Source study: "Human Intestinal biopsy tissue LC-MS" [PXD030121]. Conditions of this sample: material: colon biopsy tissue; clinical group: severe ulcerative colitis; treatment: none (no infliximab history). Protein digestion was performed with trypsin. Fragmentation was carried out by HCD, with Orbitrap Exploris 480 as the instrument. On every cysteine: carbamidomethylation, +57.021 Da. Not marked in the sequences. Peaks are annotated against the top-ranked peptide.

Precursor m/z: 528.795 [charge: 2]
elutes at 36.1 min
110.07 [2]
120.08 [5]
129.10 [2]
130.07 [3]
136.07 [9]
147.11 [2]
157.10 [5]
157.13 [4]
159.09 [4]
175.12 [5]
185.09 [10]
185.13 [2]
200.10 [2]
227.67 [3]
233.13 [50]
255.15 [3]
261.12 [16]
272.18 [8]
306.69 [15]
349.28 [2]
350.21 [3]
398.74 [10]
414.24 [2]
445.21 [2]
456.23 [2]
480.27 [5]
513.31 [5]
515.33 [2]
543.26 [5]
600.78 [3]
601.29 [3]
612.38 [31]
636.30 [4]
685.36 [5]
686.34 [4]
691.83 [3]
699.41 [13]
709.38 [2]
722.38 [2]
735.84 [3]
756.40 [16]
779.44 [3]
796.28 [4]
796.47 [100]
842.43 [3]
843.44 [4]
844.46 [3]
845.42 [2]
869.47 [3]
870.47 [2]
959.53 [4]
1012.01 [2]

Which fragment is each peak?
175.12: y1 | 515.33: y5 | 612.38: y6 | 306.69: y6^2 | 699.41: y7 | 350.21: y7^2 | 796.47: y8 | 398.74: y8^2 | 959.53: y9 | 480.27: y9^2 | 261.12: b2 | 445.21: b4 | 779.44: y8-NH3 | 233.13: a2 | 157.10: int(PS-CO) | 185.09: int(PS) | 136.07: Y immonium

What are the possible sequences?
PYPSPGAVLR
Probability: 99%

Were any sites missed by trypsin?
The peptide contains none.

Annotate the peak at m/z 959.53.
That's y9 at m/z 959.53, in other words the last 9 residues (YPSPGAVLR), charge 1+.